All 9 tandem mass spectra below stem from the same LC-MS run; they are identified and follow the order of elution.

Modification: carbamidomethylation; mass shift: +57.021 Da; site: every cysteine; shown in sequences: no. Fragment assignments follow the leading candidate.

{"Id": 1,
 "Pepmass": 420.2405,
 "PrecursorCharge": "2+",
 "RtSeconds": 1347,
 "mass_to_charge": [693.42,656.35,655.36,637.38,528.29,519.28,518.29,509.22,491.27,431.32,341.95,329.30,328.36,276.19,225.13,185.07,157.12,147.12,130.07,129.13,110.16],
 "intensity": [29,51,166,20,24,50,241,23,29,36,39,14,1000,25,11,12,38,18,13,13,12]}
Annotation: y1 at 147.12, y5 at 431.32, y6 at 518.29, y7 at 655.36, y7++ at 328.36, b8 at 693.42, y1-H2O at 129.13, y7-H2O at 637.38, a2 at 157.12, a6 at 509.22, Imm-H at 110.16, y7 iso1 at 656.35
Ranking:
1. AIHSAGGVK [near certain, 99%]
Precursor error: +0.4 ppm
Intensity explained: 88%
Species: Bdellovibrio bacteriovorus

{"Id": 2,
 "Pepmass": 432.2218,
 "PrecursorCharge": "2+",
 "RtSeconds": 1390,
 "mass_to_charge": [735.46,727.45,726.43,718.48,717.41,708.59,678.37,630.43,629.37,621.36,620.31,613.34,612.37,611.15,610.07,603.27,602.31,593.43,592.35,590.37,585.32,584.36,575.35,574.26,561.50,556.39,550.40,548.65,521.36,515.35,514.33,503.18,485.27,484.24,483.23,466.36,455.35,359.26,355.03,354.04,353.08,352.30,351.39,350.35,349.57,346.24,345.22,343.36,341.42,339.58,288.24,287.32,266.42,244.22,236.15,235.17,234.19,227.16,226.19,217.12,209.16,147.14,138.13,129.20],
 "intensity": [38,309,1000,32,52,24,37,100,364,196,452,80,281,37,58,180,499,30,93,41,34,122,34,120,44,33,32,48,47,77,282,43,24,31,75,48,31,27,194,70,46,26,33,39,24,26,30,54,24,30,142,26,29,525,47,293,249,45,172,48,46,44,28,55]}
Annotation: y1 at 147.14, y2 at 244.22, y3 at 343.36, y5 at 514.33, y6 at 629.37, y7 at 726.43, b2 at 235.17, b5 at 521.36, b6 at 620.31, b7 at 717.41, y2-H2O at 226.19, y6-NH3 at 612.37, b2-H2O at 217.12, b5-H2O at 503.18, b6-H2O at 602.31, a6 at 592.35, y5 iso1 at 515.35, y6-NH3 iso1 at 613.34, b6 iso1 at 621.36, y6 iso1 at 630.43, b7 iso1 at 718.48, y7 iso1 at 727.45
Ranking:
1. HPDGNVPK [near certain, 99%]
Precursor error: -0.8 ppm
Intensity explained: 68%
Species: Bdellovibrio bacteriovorus

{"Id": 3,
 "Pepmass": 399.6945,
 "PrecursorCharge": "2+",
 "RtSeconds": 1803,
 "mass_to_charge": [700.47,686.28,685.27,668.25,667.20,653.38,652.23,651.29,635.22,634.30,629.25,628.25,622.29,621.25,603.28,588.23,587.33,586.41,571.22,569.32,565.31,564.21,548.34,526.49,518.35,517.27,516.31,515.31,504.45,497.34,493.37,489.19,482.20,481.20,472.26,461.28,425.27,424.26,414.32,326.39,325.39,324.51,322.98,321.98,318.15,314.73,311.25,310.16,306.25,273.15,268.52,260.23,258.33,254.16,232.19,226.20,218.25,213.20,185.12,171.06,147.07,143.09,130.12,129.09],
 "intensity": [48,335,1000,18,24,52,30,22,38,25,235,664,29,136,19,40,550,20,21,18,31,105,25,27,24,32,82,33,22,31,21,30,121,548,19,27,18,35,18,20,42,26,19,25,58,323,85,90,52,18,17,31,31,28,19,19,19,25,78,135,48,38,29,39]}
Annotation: y1 at 147.07, y2 at 310.16, y3 at 424.26, y4 at 481.20, y5 at 628.25, y5++ at 314.73, y6 at 685.27, b2 at 171.06, b3 at 318.15, b5 at 489.19, b6 at 652.23, y1-H2O at 129.09, b6-H2O at 634.30, b6-NH3 at 635.22, a2 at 143.09, y4 iso1 at 482.20, y5 iso1 at 629.25, y6 iso1 at 686.28
Ranking:
1. LGM[Oxidation]GNYK [near certain, 99%]
Precursor error: +0.3 ppm
Intensity explained: 64%
Species: Bdellovibrio bacteriovorus

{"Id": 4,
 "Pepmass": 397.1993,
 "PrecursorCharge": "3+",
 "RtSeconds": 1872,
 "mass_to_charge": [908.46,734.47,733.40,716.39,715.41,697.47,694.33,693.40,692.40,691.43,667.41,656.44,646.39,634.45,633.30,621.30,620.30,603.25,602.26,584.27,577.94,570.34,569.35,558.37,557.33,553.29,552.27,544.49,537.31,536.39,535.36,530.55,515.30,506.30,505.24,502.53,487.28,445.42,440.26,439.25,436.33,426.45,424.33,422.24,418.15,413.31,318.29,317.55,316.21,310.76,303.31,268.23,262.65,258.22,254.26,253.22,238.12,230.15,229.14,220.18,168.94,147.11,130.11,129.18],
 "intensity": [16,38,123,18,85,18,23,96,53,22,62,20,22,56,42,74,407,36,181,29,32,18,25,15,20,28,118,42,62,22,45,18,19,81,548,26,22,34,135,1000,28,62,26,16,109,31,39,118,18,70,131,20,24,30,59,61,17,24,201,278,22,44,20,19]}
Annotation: y1 at 147.11, y3 at 303.31, y4 at 418.15, y5 at 505.24, y5++ at 253.22, y6 at 620.30, y6++ at 310.76, y7 at 733.40, y8++ at 445.42, b5 at 570.34, y5-H2O at 487.28, y6-H2O at 602.26, y7-H2O at 715.41, b4-H2O at 439.25, b4-H2O++ at 220.18, b5-H2O at 552.27, y2-NH3 or b4++ at 229.14, b4-H2O iso1 at 440.26, y5 iso1 at 506.30, y6 iso1 at 621.30, y7-H2O iso1 at 716.39, y7 iso1 at 734.47
Ranking:
1. EGNRLDSDGVK [near certain, 99%]
Precursor error: +2.2 ppm
Intensity explained: 73%

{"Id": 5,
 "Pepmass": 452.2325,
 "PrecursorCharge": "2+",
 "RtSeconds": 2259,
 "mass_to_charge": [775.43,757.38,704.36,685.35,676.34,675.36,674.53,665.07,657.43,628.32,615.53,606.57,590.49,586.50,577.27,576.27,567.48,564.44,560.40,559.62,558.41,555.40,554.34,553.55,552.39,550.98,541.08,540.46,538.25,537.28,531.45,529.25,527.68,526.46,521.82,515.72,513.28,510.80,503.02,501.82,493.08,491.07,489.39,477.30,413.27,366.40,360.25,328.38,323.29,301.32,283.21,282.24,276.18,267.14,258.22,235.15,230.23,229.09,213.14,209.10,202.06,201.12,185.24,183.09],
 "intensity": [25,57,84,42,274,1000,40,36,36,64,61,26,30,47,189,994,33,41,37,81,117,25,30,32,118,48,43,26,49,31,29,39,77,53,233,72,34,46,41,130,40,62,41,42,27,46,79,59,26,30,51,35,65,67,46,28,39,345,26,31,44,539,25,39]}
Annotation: y2 at 276.18, y3 at 413.27, y4 at 576.27, y5 at 675.36, b2 at 229.09, b5 at 628.32, b6 at 757.38, y5-H2O at 657.43, a2 at 201.12, y4 iso1 at 577.27, y5 iso1 at 676.34
Ranking:
1. DLVYHEK [near certain, 99%]
Precursor error: +0.7 ppm
Intensity explained: 57%

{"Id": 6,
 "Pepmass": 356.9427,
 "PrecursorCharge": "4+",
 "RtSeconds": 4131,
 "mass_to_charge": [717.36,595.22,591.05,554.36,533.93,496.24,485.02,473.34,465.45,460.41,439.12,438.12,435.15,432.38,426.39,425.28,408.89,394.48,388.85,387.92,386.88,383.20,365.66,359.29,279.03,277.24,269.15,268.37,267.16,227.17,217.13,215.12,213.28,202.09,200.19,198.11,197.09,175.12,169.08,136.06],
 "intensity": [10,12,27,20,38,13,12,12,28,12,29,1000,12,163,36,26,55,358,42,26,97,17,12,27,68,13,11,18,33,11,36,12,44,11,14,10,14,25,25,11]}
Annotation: y1 at 175.12, y3 at 425.28, y3++ at 213.28, y6++ at 408.89, y7++ at 465.45, y8++ at 533.93, y9++ at 591.05, y9+++ at 394.48, y10+++ at 438.12, a2 at 217.13, y10-NH3+++ or y10-H2O+++ at 432.38
Ranking:
1. IMNHLVYELHR [near certain, 99%]
Precursor error: +1.6 ppm
Intensity explained: 74%

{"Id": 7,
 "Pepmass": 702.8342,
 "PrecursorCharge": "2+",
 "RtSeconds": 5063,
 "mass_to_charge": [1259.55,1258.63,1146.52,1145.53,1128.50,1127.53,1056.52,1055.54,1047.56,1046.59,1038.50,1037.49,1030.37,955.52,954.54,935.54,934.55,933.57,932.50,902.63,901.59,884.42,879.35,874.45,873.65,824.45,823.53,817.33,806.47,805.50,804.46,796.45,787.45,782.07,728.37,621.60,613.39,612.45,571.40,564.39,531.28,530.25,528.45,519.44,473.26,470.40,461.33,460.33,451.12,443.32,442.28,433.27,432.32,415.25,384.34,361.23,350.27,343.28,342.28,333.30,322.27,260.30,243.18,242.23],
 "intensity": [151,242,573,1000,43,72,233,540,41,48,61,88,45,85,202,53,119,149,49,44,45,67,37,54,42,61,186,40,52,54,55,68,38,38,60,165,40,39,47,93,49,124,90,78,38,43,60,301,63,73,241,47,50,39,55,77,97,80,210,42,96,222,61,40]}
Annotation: y2 at 260.30, y6 at 823.53, y7 at 954.54, y8 at 1055.54, y8++ at 528.45, y9++ at 621.60, b2 at 350.27, b6 at 901.59, b7 at 1030.37, b8 at 1145.53, b9 at 1258.63, y2-H2O at 242.23, y2-NH3 at 243.18, y8-H2O at 1037.49, b4-H2O at 564.39, b6-NH3 at 884.42, b8-H2O at 1127.53, a2 at 322.27, y6 iso1 at 824.45, y7 iso1 at 955.52, y8 iso1 at 1056.52, b8 iso1 at 1146.52, b9 iso1 at 1259.55
Ranking:
1. YWTMYREDLK [near certain, 99%]
Precursor error: -0.4 ppm
Intensity explained: 60%
Species: Bdellovibrio bacteriovorus

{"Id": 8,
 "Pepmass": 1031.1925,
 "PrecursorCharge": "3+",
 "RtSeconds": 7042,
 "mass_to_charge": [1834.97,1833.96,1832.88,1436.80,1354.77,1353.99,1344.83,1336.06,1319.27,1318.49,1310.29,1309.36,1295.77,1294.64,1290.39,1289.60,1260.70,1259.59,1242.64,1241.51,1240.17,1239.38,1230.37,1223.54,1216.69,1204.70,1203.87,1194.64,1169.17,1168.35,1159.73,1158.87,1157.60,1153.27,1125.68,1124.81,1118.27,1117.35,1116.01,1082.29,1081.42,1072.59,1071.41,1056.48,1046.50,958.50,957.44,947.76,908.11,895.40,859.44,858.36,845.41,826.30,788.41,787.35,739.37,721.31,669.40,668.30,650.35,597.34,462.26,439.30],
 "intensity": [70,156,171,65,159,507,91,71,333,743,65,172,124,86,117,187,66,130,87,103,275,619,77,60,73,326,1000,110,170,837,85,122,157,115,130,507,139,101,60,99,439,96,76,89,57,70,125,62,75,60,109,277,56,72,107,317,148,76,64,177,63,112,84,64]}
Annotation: y4 at 462.26, y7 at 787.35, y8 at 858.36, y9 at 957.44, y10 at 1056.48, y11 at 1157.60, y12 at 1294.64, y14 at 1436.80, y18 at 1832.88, y22++ at 1081.42, y22+++ at 721.31, y23++ at 1124.81, y24++ at 1168.35, y25++ at 1203.87, y26++ at 1239.38, y27++ at 1289.60, y28++ at 1318.49, y29++ at 1353.99, b16 at 1259.59, b26++ at 1117.35, b27++ at 1153.27, y18-H2O++ at 908.11, y25-H2O++ at 1194.64, y28-H2O++ at 1309.36, y29-H2O++ at 1344.83, b6-H2O at 439.30, b8-H2O at 597.34, b9-H2O at 668.30, b10-H2O at 739.37, b14-H2O at 1071.41, b16-H2O at 1241.51, b9-H2O iso1 at 669.40, y7 iso1 at 788.41, y8 iso1 at 859.44, y9 iso1 at 958.50, b16-H2O iso1 at 1242.64, b16 iso1 at 1260.70, y18 iso1 at 1833.96
Ranking:
1. AGSGLAGTAASSSAGIPAEVAAHTVVAPLDDEAK [near certain, 99%]
Precursor error: +2.8 ppm
Intensity explained: 74%
Species: Bdellovibrio bacteriovorus

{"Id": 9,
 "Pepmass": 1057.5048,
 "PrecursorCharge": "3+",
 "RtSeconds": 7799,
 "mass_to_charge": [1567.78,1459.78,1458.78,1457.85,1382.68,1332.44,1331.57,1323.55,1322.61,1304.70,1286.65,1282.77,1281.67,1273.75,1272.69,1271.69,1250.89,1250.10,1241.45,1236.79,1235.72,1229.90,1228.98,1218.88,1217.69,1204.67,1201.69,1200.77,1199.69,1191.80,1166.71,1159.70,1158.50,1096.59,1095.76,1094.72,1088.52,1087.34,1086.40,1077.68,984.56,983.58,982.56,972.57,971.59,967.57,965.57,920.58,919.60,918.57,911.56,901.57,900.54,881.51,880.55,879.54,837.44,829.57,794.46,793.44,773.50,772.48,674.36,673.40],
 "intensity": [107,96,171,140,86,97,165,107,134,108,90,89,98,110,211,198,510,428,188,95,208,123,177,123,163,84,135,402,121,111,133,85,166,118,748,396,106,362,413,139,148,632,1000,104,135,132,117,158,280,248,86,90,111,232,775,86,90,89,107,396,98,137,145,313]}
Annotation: y5 at 673.40, y6 at 772.48, y8 at 982.56, y10 at 1166.71, y11 at 1281.67, y12 at 1382.68, b11 at 1271.69, b13 at 1457.85, b23++ at 1250.10, y8-NH3 at 965.57, y5 iso1 at 674.36, y8 iso1 at 983.58, y11 iso1 at 1282.77
Ranking:
1. ITEEDVDRELASVSDETDLAPLVYTM[Oxidation]DK [very likely, 90%]
Precursor error: +2.1 ppm
Intensity explained: 27%
Species: Bdellovibrio bacteriovorus

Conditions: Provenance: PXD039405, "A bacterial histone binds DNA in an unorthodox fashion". Sample conditions: organism: Bdellovibrio bacteriovorus; material: cells; extract: sucrose gradient top fraction (soluble cytosolic proteins); method: LTQ Orbitrap Velos, CID, 120 min stepped gradient. The peptides come from proteins digested with trypsin. Precursor fragmentation: CID. MS2 resolution: low (0.5 m/z tolerance).